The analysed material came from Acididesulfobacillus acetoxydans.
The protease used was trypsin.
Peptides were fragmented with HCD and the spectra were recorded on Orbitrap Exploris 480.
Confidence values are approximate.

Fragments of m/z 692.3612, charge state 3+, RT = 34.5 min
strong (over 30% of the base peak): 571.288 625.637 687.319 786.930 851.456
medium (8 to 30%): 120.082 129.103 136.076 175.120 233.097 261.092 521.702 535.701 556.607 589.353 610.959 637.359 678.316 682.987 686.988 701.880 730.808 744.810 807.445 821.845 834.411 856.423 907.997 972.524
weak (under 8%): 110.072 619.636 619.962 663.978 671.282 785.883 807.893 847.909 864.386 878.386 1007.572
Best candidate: MEIEGLEGFVSVRPENLR [fairly confident]
PTMs: none; Theoretical neutral mass: 2074.0517 Da; Intensity explained: 27%; Cleavages seen: 7 of 17; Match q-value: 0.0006; Organism: Acididesulfobacillus acetoxydans; Observed mass: 2074.062 Da
Assigned peaks: y14++ at 786.93 | y15++ at 851.46 | y16++ at 908.00 | b2 at 261.09 | imm. F at 120.08 | y1 at 175.12 | y12++ at 701.88 | a2 at 233.10 | y11++ at 637.36 | y17++ at 972.52